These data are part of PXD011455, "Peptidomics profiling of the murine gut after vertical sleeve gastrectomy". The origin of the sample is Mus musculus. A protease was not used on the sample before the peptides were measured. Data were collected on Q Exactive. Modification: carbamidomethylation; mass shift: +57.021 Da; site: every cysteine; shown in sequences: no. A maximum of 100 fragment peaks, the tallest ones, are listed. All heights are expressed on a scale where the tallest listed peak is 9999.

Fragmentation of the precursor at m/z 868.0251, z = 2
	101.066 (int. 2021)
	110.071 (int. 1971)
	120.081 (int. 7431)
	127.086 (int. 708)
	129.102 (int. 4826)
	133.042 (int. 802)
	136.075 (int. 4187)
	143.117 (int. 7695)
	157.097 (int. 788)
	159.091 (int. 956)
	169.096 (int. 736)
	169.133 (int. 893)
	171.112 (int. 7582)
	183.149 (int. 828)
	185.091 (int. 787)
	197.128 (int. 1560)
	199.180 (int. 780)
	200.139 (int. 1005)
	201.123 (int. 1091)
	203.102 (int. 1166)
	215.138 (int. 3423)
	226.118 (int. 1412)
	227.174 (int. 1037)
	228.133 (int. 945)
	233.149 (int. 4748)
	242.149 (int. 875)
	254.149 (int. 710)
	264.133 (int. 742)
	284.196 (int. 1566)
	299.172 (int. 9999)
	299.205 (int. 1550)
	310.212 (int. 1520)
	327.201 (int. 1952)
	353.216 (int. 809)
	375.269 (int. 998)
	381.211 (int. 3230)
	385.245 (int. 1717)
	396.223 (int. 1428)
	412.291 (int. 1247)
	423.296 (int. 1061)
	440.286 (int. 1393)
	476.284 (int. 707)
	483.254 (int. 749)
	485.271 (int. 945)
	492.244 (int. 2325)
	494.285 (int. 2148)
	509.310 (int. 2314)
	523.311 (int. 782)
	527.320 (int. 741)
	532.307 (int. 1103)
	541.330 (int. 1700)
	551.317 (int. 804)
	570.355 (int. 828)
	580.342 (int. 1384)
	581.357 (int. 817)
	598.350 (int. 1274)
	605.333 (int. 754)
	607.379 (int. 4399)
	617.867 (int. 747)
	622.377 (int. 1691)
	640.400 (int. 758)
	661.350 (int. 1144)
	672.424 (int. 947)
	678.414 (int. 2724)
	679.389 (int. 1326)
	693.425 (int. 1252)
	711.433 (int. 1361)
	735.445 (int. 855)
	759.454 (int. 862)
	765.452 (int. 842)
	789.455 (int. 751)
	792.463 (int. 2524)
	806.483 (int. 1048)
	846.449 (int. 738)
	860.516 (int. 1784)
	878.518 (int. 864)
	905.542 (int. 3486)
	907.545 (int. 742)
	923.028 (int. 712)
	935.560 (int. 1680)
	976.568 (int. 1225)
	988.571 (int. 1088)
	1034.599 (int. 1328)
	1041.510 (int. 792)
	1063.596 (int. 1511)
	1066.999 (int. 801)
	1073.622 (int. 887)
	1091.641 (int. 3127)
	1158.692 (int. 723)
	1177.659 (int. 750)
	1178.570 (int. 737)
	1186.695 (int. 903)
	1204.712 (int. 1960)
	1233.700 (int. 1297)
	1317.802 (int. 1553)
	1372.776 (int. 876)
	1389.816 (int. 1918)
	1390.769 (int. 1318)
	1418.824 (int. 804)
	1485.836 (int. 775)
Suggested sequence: GIQPSPVLLASLGVGLLT
ID confidence: 99%
Mods: none; Precursor mass error: +3.8 ppm; Backbone bonds with an ion: 12 of 17; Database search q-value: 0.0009; Protein's organism: Mus musculus; Stretches of unproven order: G1-I2, P6-V7, L12-G13, V14-G15, L17-T18
Peaks accounted for: {"233.149": "y(2) +LT", "672.424": "y(7)", "759.454": "y(8) +S", "171.112": "b(2) +GI", "299.172": "b(3) +Q", "396.223": "b(4) +P", "483.254": "b(5) +S", "679.389": "b(7) +PV", "792.463": "b(8) +L", "905.542": "b(9) +L", "976.568": "b(10) +A", "1063.596": "b(11) +S", "1233.700": "b(13) +LG", "1389.816": "b(15) +VG", "215.138": "y(2)-H2O", "385.245": "y(4)-H2O", "541.330": "y(6)-H2O", "1158.692": "b(12)-H2O", "1372.776": "b(15)-NH3", "143.117": "a(2)", "284.196": "internal-GLL", "310.212": "internal-PVL", "327.201": "internal-LGVG", "381.211": "internal-PSPV", "423.296": "internal-PVLL", "607.379": "internal-PSPVLL"}